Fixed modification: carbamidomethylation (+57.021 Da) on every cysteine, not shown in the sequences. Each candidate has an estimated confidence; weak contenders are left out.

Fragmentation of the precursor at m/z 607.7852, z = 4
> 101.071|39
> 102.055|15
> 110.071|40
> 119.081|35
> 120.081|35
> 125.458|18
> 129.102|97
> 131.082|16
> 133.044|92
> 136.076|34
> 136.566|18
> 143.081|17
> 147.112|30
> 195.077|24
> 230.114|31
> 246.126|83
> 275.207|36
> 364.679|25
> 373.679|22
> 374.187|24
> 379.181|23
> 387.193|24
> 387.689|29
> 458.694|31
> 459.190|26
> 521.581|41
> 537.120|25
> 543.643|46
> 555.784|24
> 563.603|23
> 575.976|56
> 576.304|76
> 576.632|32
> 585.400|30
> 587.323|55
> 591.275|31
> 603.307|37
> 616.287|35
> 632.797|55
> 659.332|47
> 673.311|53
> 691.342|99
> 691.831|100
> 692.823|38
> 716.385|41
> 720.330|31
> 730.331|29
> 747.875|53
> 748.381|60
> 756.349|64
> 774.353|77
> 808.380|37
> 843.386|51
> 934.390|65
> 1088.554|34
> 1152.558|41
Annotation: 691.342: y11++, 129.102: y1-H2O, 133.044: a1, 246.126: a2, 774.353: b7, 934.390: b8, 756.349: b7-H2O, 748.381: y12++ iso1, 747.875: y12++, 673.311: b6, 659.332: y11-CH4SO++, 1152.558: y9, 101.071: Q immonium, 275.207: y2, 616.287: b5, 1088.554: y9-CH4SO, 458.694: b8-H2O++, 147.112: y1, 387.689: b7++, 730.331: b13-H2O++, 459.190: b8-NH3++, 102.055: E immonium
Rank 1: CLRGEGTCITQNSQQCM(+15.99)LKK
Match confidence: fairly confident, 90%
Next best: -
Chemical formula: C95H166N32O34S4; Calculated mass: 2427.1127 Da; Matched intensity: 48%; Bond coverage: 8 of 19; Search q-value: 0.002; Protein: Acrosomal protein SP-10 (ACRV1, P26436); Species: Homo sapiens; Precursor neutral mass: 2427.112 Da; Residues the ladder does not order: C1-E5, T10-Q11, N12-L18

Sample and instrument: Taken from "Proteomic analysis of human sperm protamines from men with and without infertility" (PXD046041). Sample organism: Homo sapiens. Experimental condition: material: sperm; extract: acid-extracted protamines, gel bands of protamine 1 and 2. Digest: trypsin. The instrument was Orbitrap Fusion Lumos.